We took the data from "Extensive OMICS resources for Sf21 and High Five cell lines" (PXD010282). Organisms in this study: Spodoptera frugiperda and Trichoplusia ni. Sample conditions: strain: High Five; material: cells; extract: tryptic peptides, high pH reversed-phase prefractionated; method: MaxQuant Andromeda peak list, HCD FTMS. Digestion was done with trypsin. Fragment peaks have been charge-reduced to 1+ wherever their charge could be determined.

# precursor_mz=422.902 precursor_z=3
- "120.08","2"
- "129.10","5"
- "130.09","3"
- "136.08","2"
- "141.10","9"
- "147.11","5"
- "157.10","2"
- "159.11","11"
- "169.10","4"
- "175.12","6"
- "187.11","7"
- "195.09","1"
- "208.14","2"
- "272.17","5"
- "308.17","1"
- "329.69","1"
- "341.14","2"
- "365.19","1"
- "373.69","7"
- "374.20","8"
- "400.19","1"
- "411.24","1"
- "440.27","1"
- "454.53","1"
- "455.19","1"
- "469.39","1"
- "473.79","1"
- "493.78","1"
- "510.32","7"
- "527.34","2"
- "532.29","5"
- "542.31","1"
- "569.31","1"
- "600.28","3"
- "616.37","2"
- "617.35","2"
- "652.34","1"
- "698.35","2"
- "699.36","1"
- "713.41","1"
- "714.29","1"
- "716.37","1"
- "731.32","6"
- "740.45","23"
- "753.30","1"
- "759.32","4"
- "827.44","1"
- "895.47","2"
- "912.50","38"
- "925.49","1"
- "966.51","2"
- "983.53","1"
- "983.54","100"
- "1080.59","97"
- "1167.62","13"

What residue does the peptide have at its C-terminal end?
That is arginine (R).

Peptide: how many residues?
Peptide length = 12 residues.

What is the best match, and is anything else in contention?
VSPAGDNVVRPR
Match confidence: high

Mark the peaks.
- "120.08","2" [unassigned]
- "129.10","5" [unassigned]
- "130.09","3" [unassigned]
- "136.08","2" [unassigned]
- "141.10","9" [unassigned]
- "147.11","5" [unassigned]
- "157.10","2" [unassigned]
- "159.11","11" [a(2)]
- "169.10","4" [b(2)-H2O]
- "175.12","6" [y(1)]
- "187.11","7" [b(2)]
- "195.09","1" [unassigned]
- "208.14","2" [unassigned]
- "272.17","5" [y(2)]
- "308.17","1" [unassigned]
- "329.69","1" [unassigned]
- "341.14","2" [internal PAGD]
- "365.19","1" [unassigned]
- "373.69","7" [unassigned]
- "374.20","8" [unassigned]
- "400.19","1" [unassigned]
- "411.24","1" [y(3)-NH3]
- "440.27","1" [unassigned]
- "454.53","1" [unassigned]
- "455.19","1" [internal PAGDN]
- "469.39","1" [unassigned]
- "473.79","1" [unassigned]
- "493.78","1" [unassigned]
- "510.32","7" [y(4)-NH3]
- "527.34","2" [y(4)]
- "532.29","5" [y(10)-NH3(2+)]
- "542.31","1" [unassigned]
- "569.31","1" [unassigned]
- "600.28","3" [unassigned]
- "616.37","2" [unassigned]
- "617.35","2" [unassigned]
- "652.34","1" [unassigned]
- "698.35","2" [unassigned]
- "699.36","1" [unassigned]
- "713.41","1" [unassigned]
- "714.29","1" [unassigned]
- "716.37","1" [unassigned]
- "731.32","6" [unassigned]
- "740.45","23" [y(6)]
- "753.30","1" [unassigned]
- "759.32","4" [unassigned]
- "827.44","1" [unassigned]
- "895.47","2" [y(8)-NH3]
- "912.50","38" [y(8)]
- "925.49","1" [unassigned]
- "966.51","2" [y(9)-NH3]
- "983.53","1" [unassigned]
- "983.54","100" [y(9)]
- "1080.59","97" [y(10)]
- "1167.62","13" [y(11)]

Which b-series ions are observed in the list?
b2.

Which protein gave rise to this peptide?
non-specific serine/threonine protein kinase (LOC118263114, A0A2H1VJY5, Spodoptera frugiperda), residues 185 to 196; it is shared, with other genes numbering 1.

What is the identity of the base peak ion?
The ion y(9) accounts for m/z 983.54: the last 9 residues (AGDNVVRPR), charge 1+.

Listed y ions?
y1, y2, y4, y6, y8, y9, y10 and y11.